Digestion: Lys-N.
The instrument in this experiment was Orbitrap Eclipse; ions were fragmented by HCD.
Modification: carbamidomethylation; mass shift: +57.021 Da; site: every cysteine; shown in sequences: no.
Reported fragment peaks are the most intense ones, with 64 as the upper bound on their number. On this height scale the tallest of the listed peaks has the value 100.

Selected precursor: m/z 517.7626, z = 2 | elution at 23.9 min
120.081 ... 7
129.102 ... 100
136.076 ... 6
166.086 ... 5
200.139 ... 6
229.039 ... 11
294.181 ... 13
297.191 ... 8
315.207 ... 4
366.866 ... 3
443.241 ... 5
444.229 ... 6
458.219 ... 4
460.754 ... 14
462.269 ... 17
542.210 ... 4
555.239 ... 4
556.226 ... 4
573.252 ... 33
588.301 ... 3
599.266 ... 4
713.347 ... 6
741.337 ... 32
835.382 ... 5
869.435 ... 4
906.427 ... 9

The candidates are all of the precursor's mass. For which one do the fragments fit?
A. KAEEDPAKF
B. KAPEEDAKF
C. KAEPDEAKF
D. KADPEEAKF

KAEEDPAKF, option A. How many b and y ions does each candidate match? 10 for A, 8 for B, 7 for C and 7 for D.

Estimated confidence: almost certain, 99%
Assigned peaks: 166.086 (y1), 294.181 (y2), 462.269 (y4), 835.382 (y7), 906.427 (y8), 200.139 (b2), 458.219 (b4), 573.252 (b5), 741.337 (b7), 869.435 (b8), 555.239 (b5-H2O), 556.226 (b5-NH3), 713.347 (a7), 297.191 (internal PAK), 120.081 (Imm-F)